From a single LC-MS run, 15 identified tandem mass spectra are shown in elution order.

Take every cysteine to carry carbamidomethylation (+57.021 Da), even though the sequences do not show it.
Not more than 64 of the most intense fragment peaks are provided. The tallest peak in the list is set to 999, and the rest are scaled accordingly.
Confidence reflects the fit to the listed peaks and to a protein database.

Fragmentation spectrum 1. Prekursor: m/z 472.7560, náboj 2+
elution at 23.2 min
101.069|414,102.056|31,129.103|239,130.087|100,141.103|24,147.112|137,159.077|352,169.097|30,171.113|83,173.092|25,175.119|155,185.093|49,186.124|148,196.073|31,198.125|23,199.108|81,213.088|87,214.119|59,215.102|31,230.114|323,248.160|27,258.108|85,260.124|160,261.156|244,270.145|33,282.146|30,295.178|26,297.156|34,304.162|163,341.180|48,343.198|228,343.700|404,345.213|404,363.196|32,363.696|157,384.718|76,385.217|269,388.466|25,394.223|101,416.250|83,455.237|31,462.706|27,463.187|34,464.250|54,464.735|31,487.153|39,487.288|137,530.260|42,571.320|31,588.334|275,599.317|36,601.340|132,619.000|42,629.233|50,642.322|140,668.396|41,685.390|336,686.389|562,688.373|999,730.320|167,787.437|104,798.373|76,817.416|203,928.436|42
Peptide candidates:
- SATPTAAPTK (0.99)
Order taken from the database: S1-A2
Ions assigned: 129.103 = y1-H2O | 130.087 = y1-NH3 | 147.112 = y1 | 159.077 = b2 | 248.160 = y2 | 260.124 = b3 | 270.145 = int ATP | 341.180 = int PTAA | 343.198 = y7++ | 345.213 = y3 | 384.718 = y8-H2O++ | 416.250 = y4 | 487.288 = y5 | 588.334 = y6 | 685.390 = y7

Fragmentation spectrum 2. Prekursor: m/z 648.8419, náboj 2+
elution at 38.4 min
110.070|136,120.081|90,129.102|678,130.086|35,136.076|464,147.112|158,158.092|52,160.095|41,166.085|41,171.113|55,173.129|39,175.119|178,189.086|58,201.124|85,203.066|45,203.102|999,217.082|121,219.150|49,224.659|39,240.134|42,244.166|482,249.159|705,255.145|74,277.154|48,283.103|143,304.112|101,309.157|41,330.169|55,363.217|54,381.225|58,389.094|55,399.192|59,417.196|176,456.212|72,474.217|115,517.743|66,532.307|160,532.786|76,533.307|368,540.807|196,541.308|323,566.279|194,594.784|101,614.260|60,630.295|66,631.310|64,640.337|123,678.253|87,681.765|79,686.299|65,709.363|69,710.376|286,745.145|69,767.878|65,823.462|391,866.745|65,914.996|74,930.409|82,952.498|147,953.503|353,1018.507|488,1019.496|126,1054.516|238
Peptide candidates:
- TDKELSELHPK (0.99)
Order taken from the database: T1-D2, S6-L8
Ions assigned: 110.070 = Imm-H | 129.102 = y1-H2O | 130.086 = y1-NH3 | 147.112 = y1 | 189.086 = a2 | 217.082 = b2 | 244.166 = y2 | 381.225 = y3 | 456.212 = b4-H2O | 474.217 = b4 | 540.807 = y9++ | 640.337 = parent-NH3++ | 710.376 = y6 | 823.462 = y7 | 952.498 = y8

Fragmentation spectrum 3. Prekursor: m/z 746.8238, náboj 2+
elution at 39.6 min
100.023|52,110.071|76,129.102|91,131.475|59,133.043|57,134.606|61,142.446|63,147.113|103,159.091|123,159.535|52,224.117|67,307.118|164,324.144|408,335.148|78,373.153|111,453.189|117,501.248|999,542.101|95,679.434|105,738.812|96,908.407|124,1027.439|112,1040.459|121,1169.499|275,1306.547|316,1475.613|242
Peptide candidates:
- WHENPCPAPPCK (0.90)
Order taken from the database: N4-A8, P9-C11
Ions assigned: 110.071 = Imm-H | 129.102 = y1-H2O | 133.043 = Imm-C(cam) | 147.113 = y1 | 159.091 = Imm-W | 324.144 = b2 | 453.189 = b3 | 501.248 = y4 | 1040.459 = y9 | 1169.499 = y10 | 1306.547 = y11

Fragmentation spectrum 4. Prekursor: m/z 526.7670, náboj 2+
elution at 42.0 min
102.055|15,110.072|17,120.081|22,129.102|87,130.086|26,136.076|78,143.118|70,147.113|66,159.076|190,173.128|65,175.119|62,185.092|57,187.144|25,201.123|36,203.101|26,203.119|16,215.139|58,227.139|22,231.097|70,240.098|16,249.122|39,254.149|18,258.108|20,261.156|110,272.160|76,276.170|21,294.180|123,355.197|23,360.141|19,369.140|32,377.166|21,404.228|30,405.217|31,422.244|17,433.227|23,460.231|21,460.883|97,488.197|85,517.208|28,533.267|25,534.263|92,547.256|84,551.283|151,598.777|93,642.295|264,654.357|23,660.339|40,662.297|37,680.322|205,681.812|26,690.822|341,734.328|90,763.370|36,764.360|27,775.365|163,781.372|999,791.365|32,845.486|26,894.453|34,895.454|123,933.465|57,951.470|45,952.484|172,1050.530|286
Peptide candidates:
- TGITEEQFK (0.99)
Order taken from the database: none
Ions assigned: 102.055 = Imm-E | 120.081 = Imm-F | 129.102 = y1-H2O | 130.086 = y1-NH3 | 147.113 = y1 | 159.076 = b2 | 187.144 = int IT-CO | 203.101 = int TE-CO | 215.139 = int IT | 231.097 = int TE | 240.098 = int EQ-H2O | 254.149 = b3-H2O | 258.108 = int EQ | 272.160 = b3 | 276.170 = y2-H2O | 294.180 = y2 | 355.197 = b4-H2O | 360.141 = int TEE | 404.228 = y3-H2O | 405.217 = y3-NH3 | 422.244 = y3 | 488.197 = int TEEQ | 533.267 = y4-H2O | 534.263 = y4-NH3 | 551.283 = y4 | 680.322 = y5 | 763.370 = y6-H2O | 781.372 = y6 | 894.453 = y7 | 933.465 = y8-H2O | 951.470 = y8

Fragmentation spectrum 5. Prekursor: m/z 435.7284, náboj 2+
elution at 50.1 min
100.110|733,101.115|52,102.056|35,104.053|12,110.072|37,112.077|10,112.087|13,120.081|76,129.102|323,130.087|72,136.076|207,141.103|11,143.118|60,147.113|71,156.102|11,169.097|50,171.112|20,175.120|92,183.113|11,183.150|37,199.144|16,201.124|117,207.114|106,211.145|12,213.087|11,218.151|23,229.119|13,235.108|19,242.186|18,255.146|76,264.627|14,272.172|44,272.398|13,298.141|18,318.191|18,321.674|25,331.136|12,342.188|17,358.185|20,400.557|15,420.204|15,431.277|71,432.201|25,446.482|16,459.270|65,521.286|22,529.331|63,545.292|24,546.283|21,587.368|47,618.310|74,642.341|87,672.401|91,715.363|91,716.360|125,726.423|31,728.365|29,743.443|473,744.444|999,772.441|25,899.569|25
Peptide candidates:
- DLPICPR (0.90)
Order taken from the database: D1-L2
Ions assigned: 112.087 = Imm-R-NH3 | 175.120 = y1 | 201.124 = a2 | 229.119 = b2 | 255.146 = y2-NH3 | 272.172 = y2 | 321.674 = y5++ | 432.201 = y3 | 545.292 = y4 | 642.341 = y5

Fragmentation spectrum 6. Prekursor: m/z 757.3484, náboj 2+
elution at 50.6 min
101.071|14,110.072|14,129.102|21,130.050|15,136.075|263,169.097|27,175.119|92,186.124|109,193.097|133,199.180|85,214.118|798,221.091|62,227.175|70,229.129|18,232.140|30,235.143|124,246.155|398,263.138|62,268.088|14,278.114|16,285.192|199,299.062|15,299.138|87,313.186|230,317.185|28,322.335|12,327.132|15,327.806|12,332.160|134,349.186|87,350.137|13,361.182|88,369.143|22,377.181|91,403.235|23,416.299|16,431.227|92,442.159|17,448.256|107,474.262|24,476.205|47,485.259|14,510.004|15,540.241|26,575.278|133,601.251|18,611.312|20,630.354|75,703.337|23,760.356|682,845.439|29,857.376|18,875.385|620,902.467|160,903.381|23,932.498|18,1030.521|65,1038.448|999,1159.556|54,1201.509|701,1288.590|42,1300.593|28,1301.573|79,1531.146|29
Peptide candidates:
- GGVVYYDGQVDDAR (0.99)
Order taken from the database: G1-V3
Ions assigned: 101.071 = Imm-Q | 136.075 = Imm-Y | 175.119 = y1 | 186.124 = a3 | 214.118 = b3 | 229.129 = y2-NH3 | 235.143 = int VY-CO | 246.155 = y2 | 263.138 = int VY | 285.192 = a4 | 299.138 = int YY-CO | 313.186 = b4 | 327.132 = int YY | 361.182 = y3 | 442.159 = int YYD | 476.205 = y4 | 575.278 = y5 | 703.337 = y6 | 760.356 = y7 | 857.376 = y8-H2O | 875.385 = y8 | 1038.448 = y9 | 1201.509 = y10
Probably co-isolated: LIEEQGSGAGVEIGR (2+, m/z 757.89): 227.175 = b2 | 232.140 = y2 | 485.259 = b4 | 630.354 = y6 | 902.467 = y10 | 1030.521 = y11

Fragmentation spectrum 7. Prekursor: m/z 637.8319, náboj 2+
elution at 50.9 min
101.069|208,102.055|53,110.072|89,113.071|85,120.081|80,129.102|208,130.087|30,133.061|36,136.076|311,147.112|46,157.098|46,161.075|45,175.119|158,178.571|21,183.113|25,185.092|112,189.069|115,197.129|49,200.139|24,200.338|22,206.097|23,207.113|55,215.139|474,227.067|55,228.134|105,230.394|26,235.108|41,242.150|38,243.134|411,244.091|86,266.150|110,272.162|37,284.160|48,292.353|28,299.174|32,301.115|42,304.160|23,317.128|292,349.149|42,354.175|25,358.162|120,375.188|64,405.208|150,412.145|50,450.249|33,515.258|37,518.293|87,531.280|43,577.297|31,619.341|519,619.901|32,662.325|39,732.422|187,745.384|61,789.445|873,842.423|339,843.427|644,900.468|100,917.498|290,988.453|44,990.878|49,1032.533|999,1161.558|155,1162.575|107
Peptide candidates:
- IEDQGLTLTER (0.99)
Order taken from the database: none
Ions assigned: 102.055 = Imm-E | 175.119 = y1 | 215.139 = a2 | 243.134 = b2 | 244.091 = int DQ | 272.162 = int GLT | 301.115 = int DQG | 304.160 = y2 | 358.162 = b3 | 405.208 = y3 | 450.249 = y8-H2O++ | 518.293 = y4 | 619.341 = y5 | 732.422 = y6 | 789.445 = y7 | 900.468 = y8-NH3 | 917.498 = y8 | 1032.533 = y9 | 1161.558 = y10

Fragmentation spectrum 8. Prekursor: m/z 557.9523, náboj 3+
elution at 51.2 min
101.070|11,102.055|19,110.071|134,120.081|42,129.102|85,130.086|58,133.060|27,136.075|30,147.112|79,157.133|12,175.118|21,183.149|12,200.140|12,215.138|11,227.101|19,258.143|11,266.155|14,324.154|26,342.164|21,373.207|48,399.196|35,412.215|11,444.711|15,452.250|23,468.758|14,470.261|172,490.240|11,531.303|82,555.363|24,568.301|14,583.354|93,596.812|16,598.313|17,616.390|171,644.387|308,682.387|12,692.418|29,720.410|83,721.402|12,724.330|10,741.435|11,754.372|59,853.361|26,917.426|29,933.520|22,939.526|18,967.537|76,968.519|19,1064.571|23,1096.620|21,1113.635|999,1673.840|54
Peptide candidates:
- VRDVIHVNFDENSK (0.90)
Order taken from the database: V1-V4, F9-D10, E11-S13
Ions assigned: 102.055 = Imm-E | 110.071 = Imm-H | 120.081 = b2-NH3++ | 129.102 = y1-H2O | 130.086 = y1-NH3 | 147.112 = y1 | 470.261 = b4 | 583.354 = b5 | 598.313 = b10++ | 692.418 = a6 | 720.410 = b6 | 754.372 = b13-H2O++ | 853.361 = y7 | 933.520 = b8
Probably co-isolated: RVFQLPPEK (2+, m/z 557.32): 373.207 = y3 | 531.303 = b4 | 644.387 = b5 | 741.435 = b6

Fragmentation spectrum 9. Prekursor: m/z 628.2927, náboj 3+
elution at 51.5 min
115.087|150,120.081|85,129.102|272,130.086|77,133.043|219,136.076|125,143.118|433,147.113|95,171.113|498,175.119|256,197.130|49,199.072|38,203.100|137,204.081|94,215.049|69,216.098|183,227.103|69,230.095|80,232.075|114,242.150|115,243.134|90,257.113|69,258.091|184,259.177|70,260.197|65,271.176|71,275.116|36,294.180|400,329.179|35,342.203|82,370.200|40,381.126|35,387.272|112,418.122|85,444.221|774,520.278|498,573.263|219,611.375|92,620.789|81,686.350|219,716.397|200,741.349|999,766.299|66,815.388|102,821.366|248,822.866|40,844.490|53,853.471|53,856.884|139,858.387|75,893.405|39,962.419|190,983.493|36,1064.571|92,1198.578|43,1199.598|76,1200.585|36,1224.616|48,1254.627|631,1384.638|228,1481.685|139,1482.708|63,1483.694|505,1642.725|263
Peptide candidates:
- VAACPCCGYKPVPEFK (0.99)
Order taken from the database: V1-A2, G8-Y9, P11-V12, P13-E14
Ions assigned: 120.081 = Imm-F | 129.102 = y1-H2O | 130.086 = y1-NH3 | 133.043 = Imm-C(cam) | 136.076 = Imm-Y | 143.118 = a2 | 147.113 = y1 | 171.113 = b2 | 197.130 = int PV | 204.081 = int AC-CO | 227.103 = int PE | 230.095 = int CP-CO | 232.075 = int AC | 242.150 = b3 | 258.091 = int CP | 294.180 = y2 | 418.122 = int CPC | 520.278 = y4 | 716.397 = y6 | 741.349 = y12++ | 766.299 = int PCCGYK | 821.366 = y13++ | 844.490 = y7 | 856.884 = y14++ | 1064.571 = y9 | 1224.616 = y10 | 1384.638 = y11 | 1481.685 = y12
Probably co-isolated: TNIKPALDSEELEPGDR (3+, m/z 628.65): 175.119 = y1 | 216.098 = b2 | 444.221 = y4 | 573.263 = y5 | 686.350 = y6 | 815.388 = y7

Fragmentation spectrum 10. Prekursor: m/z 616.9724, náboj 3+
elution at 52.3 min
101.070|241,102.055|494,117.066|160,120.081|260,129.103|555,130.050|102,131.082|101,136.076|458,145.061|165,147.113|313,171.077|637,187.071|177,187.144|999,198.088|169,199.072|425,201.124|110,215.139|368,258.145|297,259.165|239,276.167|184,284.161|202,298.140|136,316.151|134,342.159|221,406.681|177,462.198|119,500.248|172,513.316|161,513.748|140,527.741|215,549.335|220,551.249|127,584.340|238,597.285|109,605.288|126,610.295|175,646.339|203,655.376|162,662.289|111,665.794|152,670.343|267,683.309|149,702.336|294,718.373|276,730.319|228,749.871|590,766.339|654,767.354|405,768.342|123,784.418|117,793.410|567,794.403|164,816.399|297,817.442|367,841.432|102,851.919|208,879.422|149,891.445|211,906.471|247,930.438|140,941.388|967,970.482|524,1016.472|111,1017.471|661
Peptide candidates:
- KAALAEAEGELSQQM(ox)EK (0.99)
Order taken from the database: K1-E6, S12-Q13, Q14-E16
Ions assigned: 101.070 = Imm-Q | 102.055 = Imm-E | 129.103 = y1-H2O | 147.113 = y1 | 258.145 = y2-H2O | 284.161 = b6-NH3++ | 551.249 = y4 | 584.340 = b6 | 655.376 = b7 | 702.336 = y6-CH4SO | 766.339 = y6 | 784.418 = b8 | 841.432 = b9 | 879.422 = y7 | 970.482 = b10

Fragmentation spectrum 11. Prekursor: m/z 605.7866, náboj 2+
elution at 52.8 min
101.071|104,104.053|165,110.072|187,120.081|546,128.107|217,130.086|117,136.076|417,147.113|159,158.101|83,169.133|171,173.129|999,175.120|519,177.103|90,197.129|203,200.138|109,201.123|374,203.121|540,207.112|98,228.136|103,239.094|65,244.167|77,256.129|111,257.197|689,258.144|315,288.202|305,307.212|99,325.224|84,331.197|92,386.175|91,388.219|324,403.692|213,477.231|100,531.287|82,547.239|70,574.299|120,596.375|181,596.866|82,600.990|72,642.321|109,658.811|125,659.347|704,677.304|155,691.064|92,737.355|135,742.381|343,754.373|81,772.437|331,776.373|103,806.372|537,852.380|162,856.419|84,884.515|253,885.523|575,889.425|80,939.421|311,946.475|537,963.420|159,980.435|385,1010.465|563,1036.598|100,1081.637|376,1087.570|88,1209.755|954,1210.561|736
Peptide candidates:
- MVQDYWGPSK (0.90)
Order taken from the database: M1-V2, P8-S9
Ions assigned: 101.071 = Imm-Q | 104.053 = Imm-M | 130.086 = y1-NH3 | 136.076 = Imm-Y | 147.113 = y1 | 203.121 = a2 | 331.197 = y3 | 388.219 = y4 | 574.299 = y5 | 737.355 = y6 | 852.380 = y7 | 963.420 = y8-NH3 | 980.435 = y8 | 1210.561 = parent

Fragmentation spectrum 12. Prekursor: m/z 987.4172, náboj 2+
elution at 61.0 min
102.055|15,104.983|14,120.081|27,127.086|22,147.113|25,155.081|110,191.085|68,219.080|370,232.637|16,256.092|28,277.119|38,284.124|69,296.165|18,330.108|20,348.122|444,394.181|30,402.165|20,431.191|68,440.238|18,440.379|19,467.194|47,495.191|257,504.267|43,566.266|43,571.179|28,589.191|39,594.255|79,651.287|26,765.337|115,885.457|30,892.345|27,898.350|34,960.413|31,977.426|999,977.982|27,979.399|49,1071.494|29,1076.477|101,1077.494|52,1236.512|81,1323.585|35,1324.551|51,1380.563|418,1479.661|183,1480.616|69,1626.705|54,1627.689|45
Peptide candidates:
- M(ox)AEFVGSCVPDCTDLEK (0.99)
Order taken from the database: M1-A2, P10-D11, C12-T13, D14-E16
Ions assigned: 102.055 = Imm-E | 120.081 = Imm-F | 147.113 = y1 | 155.081 = b2-CH4SO | 191.085 = a2 | 219.080 = b2 | 277.119 = int EF | 284.124 = b3-CH4SO | 330.108 = b3-H2O | 348.122 = b3 | 431.191 = b4-CH4SO | 467.194 = a4 | 495.191 = b4 | 504.267 = y4 | 566.266 = a5 | 589.191 = int PDCTD | 594.255 = b5 | 651.287 = b6 | 765.337 = y6 | 898.350 = b8 | 960.413 = y8-NH3 | 977.426 = y8 | 979.399 = b9-H2O | 1076.477 = y9 | 1236.512 = y10 | 1380.563 = y12 | 1479.661 = y13 | 1626.705 = y14

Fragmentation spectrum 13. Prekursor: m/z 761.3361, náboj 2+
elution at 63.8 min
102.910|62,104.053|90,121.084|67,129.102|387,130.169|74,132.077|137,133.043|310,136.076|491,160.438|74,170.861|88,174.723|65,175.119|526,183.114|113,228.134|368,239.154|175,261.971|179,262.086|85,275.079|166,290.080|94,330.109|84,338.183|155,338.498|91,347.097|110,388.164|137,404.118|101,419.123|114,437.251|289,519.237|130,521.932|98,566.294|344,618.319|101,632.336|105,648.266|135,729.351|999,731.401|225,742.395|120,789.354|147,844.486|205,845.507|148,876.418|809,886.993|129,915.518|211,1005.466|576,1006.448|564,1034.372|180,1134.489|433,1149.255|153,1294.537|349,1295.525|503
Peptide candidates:
- INCEEFYEVYR (0.99)
Order taken from the database: I1-N2
Ions assigned: 133.043 = Imm-C(cam) | 136.076 = Imm-Y | 175.119 = y1 | 228.134 = b2 | 262.086 = int CE-CO | 275.079 = int NC | 290.080 = int CE | 338.183 = y2 | 388.164 = b3 | 419.123 = int CEE | 437.251 = y3 | 566.294 = y4 | 729.351 = y5 | 876.418 = y6 | 1005.466 = y7 | 1294.537 = y9

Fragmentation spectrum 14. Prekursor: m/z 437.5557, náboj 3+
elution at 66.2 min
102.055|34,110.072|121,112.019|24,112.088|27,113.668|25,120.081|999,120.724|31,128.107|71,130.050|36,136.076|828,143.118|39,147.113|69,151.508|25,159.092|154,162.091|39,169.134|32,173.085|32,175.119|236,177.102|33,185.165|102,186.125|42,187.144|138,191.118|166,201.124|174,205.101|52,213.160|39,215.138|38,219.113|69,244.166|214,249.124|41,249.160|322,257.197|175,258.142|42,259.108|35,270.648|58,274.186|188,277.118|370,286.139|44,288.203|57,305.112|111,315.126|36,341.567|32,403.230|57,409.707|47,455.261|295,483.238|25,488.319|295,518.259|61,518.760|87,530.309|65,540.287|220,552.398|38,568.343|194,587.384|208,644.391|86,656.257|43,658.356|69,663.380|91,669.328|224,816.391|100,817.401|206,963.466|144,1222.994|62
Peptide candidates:
- YIAFFEHEVR (0.99)
Order taken from the database: Y1-A3
Ions assigned: 102.055 = Imm-E | 110.072 = Imm-H | 120.081 = Imm-F | 136.076 = Imm-Y | 175.119 = y1 | 191.118 = int AF-CO | 219.113 = int AF | 249.124 = int FE-CO | 249.160 = a2 | 259.108 = int FE-H2O | 270.648 = y4++ | 274.186 = y2 | 277.118 = int FE | 403.230 = y3 | 540.287 = y4 | 669.328 = y5 | 816.391 = y6 | 963.466 = y7

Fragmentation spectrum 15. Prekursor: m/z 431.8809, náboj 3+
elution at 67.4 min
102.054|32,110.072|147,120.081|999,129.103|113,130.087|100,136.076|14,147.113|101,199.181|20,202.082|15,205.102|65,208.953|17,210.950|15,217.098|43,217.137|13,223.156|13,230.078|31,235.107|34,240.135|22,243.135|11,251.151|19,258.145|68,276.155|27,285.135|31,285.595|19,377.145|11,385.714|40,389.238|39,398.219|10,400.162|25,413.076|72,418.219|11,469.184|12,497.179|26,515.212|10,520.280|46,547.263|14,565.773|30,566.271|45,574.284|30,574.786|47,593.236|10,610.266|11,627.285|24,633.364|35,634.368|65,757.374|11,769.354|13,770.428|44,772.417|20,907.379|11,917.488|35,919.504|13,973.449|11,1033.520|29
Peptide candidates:
- FNDFHLMLEK (0.99)
Order taken from the database: F1-D3
Ions assigned: 102.054 = Imm-E | 110.072 = Imm-H | 120.081 = Imm-F | 129.103 = y1-H2O | 130.087 = y1-NH3 | 147.113 = y1 | 202.082 = int ND-CO | 223.156 = int HL-CO | 230.078 = int ND | 243.135 = int LE | 251.151 = int HL | 258.145 = y2-H2O | 276.155 = y2 | 285.135 = int FH | 377.145 = b3 | 385.714 = y6++ | 389.238 = y3 | 398.219 = int FHL | 400.162 = int DFH | 520.280 = y4 | 633.364 = y5 | 770.428 = y6 | 917.488 = y7

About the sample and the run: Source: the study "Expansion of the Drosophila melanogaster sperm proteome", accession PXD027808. The sample was prepared from Drosophila melanogaster. Conditions of this sample: strain: w1118; material: sperm from seminal vesicles; time: 7 days old; medium: cornmeal medium. Proteolysis: trypsin. Instrument = Q Exactive.